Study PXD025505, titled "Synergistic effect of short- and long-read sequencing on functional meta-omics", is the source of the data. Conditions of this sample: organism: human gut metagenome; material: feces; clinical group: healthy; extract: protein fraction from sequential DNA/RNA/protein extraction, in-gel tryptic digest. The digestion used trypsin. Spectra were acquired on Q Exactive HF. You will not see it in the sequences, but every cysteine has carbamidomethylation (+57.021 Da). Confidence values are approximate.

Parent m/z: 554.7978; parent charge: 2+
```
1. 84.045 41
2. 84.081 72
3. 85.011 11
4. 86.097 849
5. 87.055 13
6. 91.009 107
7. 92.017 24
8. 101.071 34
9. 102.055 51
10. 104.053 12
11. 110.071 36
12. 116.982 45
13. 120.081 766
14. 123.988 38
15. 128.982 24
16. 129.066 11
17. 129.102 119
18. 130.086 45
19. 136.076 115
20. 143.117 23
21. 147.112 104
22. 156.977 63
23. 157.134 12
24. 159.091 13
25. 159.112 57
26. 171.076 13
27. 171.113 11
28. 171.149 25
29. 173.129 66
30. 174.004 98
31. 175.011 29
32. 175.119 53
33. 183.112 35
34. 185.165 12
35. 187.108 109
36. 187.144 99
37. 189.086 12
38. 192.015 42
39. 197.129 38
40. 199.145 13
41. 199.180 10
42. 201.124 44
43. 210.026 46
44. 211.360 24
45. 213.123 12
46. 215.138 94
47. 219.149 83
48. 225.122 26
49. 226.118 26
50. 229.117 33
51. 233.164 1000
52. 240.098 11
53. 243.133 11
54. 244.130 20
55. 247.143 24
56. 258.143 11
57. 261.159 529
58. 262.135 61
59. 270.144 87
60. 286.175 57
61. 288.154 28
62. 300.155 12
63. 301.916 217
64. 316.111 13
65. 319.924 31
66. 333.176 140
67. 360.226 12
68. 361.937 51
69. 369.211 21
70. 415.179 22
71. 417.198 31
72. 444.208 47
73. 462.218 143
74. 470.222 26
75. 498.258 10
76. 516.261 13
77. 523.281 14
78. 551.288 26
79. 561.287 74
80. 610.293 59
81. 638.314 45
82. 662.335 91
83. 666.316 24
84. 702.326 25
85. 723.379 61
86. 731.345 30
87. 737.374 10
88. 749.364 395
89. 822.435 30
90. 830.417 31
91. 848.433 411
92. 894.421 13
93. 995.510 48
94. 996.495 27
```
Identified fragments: 147.11 [y1]; 333.18 [y3]; 462.22 [y4]; 561.29 [y5]; 662.34 [y6]; 749.36 [y7]; 848.43 [y8]; 995.51 [y9]; 498.26 [y9 2+]; 261.16 [b2]; 360.23 [b3]; 129.10 [y1-H2O]; 130.09 [y1-NH3]; 244.13 [y2-H2O]; 444.21 [y4-H2O]; 830.42 [y8-H2O]; 233.16 [a2]; 159.11 [VS-CO internal]; 171.08 [ST-H2O internal]; 173.13 [TV-CO internal]; 183.11 [TV-H2O internal]; 187.11 [VS internal]; 189.09 [ST internal]; 201.12 [TV internal]; 219.15 [FV-CO internal]; 229.12 [VE internal]; 247.14 [FV internal]; 270.14 [VST-H2O internal]; 288.15 [VST internal]; 300.16 [VEA internal]; 316.11 [EAD internal]; 415.18 [VEAD internal]; 417.20 [STVE internal]; 84.05 [imm(E-H2O)]; 84.08 [imm(K-NH3)]; 86.10 [imm(L/I)]; 102.06 [imm(E)]; 120.08 [imm(F)]
Candidates, best first:
#1 LFVSTVEADK 99%
PTMs: none
Elemental formula: C50H81N11O17
Calculated monoisotopic mass: 1107.5812 Da
Precursor mass error: -0.1 ppm
Bonds covered: 8 of 9
Order not shown by the fragments: A8-D9